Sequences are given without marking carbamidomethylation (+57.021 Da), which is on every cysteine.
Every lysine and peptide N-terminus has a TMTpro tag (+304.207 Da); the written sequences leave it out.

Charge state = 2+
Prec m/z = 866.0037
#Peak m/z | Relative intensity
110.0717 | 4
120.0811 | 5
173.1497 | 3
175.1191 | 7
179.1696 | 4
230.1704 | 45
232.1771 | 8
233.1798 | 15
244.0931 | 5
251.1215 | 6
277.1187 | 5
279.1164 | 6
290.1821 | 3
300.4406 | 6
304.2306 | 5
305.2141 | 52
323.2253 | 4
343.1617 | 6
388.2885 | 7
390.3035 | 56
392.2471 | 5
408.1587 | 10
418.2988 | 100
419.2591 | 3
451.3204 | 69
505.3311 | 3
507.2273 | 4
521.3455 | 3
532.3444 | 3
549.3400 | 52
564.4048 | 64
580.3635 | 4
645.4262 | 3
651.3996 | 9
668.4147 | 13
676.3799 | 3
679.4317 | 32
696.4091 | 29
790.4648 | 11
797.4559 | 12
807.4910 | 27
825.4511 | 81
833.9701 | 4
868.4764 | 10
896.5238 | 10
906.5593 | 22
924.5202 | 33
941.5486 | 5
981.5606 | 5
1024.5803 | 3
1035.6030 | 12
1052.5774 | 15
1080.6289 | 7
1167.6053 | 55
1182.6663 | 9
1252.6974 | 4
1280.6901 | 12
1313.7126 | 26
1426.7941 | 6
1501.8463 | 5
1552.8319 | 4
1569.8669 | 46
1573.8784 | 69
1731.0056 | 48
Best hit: IMFEVQDLK - confident
Molecular formula: C67[13C]14H133N13[15N]4O21S; Precursor error: -0.3 ppm; Bonds covered: 8 of 8; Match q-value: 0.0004; From protein: Cytoplasmic dynein 1 heavy chain 1 (DYNC1H1, Q14204); Neutral mass: 1729.993 Da; Stretches of unproven order: none
Labelled peaks:
- y1, 451.3204
- y2, 564.4048
- y3, 679.4317
- y4, 807.4910
- y5, 906.5593
- y6, 1035.6030
- y7, 1182.6663
- y8, 1313.7126
- b1, 418.2988
- b2, 549.3400
- b3, 696.4091
- b4, 825.4511
- b5, 924.5202
- b6, 1052.5774
- b7, 1167.6053
- b8, 1280.6901
- y4-NH3, 790.4648
- a1, 390.3035
- a2, 521.3455
- a3, 668.4147
- a4, 797.4559
- a5, 896.5238
- a6, 1024.5803
- a8, 1252.6974
- p, 1731.0056
- internal QD, 244.0931
- internal MF-CO, 251.1215
- internal FE, 277.1187
- internal MF, 279.1164
- internal VQD, 343.1617
- internal MFE, 408.1587
- internal MFEV, 507.2273
- F immonium, 120.0811
- tag ion, 305.2141

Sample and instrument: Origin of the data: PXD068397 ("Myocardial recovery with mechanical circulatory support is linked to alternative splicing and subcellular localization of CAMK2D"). Sample: Homo sapiens. Digestion: trypsin. The instrument used was Q Exactive HF-X. Multiply charged fragments may be listed at their singly charged m/z, since the data were charge-deconvoluted.